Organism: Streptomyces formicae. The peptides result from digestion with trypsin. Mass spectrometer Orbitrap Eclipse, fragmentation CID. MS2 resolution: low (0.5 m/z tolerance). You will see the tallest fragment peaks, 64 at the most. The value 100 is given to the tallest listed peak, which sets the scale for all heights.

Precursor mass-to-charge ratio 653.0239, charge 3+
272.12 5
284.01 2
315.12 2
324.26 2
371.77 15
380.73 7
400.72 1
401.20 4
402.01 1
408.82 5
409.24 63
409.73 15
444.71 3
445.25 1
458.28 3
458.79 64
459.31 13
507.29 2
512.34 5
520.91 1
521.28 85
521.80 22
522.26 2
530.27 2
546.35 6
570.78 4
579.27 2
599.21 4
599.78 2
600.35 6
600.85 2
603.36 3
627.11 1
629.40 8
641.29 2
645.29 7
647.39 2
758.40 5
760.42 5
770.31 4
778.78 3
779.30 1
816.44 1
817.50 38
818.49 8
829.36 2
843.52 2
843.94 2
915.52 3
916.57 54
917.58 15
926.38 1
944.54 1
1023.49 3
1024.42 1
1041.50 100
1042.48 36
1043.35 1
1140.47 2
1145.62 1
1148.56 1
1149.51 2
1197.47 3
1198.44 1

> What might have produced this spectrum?
[TMTpro]-AAVTLGVPDALDEEPR
Assignment confidence: 99%
Alternative assignments: none

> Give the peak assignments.
272.12 -> y2, 371.77 -> b5-H2O^2, 401.20 -> y3, 402.01 -> y3 M+1, 409.24 -> b6^2, 458.79 -> b7^2, 507.29 -> b8^2, 521.28 -> y9^2, 530.27 -> y4, 546.35 -> b3, 570.78 -> y10^2, 599.21 -> y11^2, 600.35 -> b10^2, 629.40 -> b4-H2O, 645.29 -> y5, 647.39 -> b4, 758.40 -> y6, 760.42 -> b5, 817.50 -> b6, 818.49 -> b6 M+1, 829.36 -> y7, 843.52 -> b14^2, 916.57 -> b7, 917.58 -> b7 M+1, 1023.49 -> y9-H2O, 1024.42 -> y9-H2O M+1, 1041.50 -> y9, 1042.48 -> y9 M+1, 1140.47 -> y10, 1197.47 -> y11, 1198.44 -> y11 M+1

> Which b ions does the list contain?
b3, b4, b5, b6, b7, b8, b10 and b14.

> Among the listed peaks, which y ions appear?
y2, y3, y4, y5, y6, y7, y9, y10 and y11.

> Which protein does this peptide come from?
O-methyltransferase (KY5_6672c, A0A291QIR9), residues 31 to 46.

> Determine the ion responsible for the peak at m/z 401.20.
The signal at m/z 401.20 is annotated y3: the last 3 residues (EPR), charge 1+.